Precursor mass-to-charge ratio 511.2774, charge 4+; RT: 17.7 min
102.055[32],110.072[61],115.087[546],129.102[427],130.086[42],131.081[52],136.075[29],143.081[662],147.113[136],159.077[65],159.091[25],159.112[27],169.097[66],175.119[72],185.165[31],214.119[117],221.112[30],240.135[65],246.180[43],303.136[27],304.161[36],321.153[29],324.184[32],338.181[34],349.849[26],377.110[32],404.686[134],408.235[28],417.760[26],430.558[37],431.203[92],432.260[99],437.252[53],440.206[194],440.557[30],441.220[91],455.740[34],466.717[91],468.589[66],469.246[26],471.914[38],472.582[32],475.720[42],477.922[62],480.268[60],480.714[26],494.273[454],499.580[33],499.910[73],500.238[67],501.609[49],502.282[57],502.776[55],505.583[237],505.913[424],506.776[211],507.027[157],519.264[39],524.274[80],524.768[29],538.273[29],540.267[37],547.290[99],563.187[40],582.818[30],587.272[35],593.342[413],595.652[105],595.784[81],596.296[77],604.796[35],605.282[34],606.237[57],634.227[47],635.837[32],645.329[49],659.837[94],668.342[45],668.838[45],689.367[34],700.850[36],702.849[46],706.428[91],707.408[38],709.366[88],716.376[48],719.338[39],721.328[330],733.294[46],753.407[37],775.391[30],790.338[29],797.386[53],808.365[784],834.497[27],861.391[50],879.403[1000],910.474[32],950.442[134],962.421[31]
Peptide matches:
- EKAAHKQNWDKIVGVYR: confident
Modifications: none
Precursor error: -2.6 ppm
Bond coverage: 11 of 16
From protein: 30S ribosomal protein S1 (Amuc_0247, B2UME1)
Protein positions: 82-98
Organism: Akkermansia muciniphila
Neutral mass: 2041.080 Da
Stretches of unproven order: E1-K2, A3-H5, Q7-W9
Matched peaks: 175.12 [y(1)] | 338.18 [y(2)] | 437.25 [y(3)] | 494.27 [y(4)] | 593.34 [y(5)] | 706.43 [y(6)] | 417.76 [y(7)^2] | 689.37 [y(11)^2] | 753.41 [y(12)^2] | 595.65 [y(15)^3] | 547.29 [b(9)^2] | 604.80 [b(10)^2] | 668.84 [b(11)^2] | 321.15 [y(2)-17] | 240.14 [b(2)-18] | 519.26 [b(5)-18] | 324.18 [b(6)-18^2] | 538.27 [b(9)-18^2] | 595.78 [b(10)-18^2] | 659.84 [b(11)-18^2] | 716.38 [b(12)-18^2] | 102.06 [a(1)] | 506.78 [parent-18^4] | 507.03 [parent-17^4] | 408.24 [internal KAAH] | 110.07 [imm H] | 136.08 [imm Y] | 159.09 [imm W]

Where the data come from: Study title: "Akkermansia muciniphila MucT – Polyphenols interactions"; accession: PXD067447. This sample is of Akkermansia muciniphila ATCC BAA-835 origin. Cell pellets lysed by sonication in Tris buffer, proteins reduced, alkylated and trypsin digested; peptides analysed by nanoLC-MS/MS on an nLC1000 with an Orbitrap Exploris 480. Recorded for this sample: strain: MucT (ATCC BAA-835); material: cells; medium: basal medium; treatment: vehicle control; time: 12 h. The sample was digested using trypsin. Data were collected with HCD fragmentation on Orbitrap Exploris 480.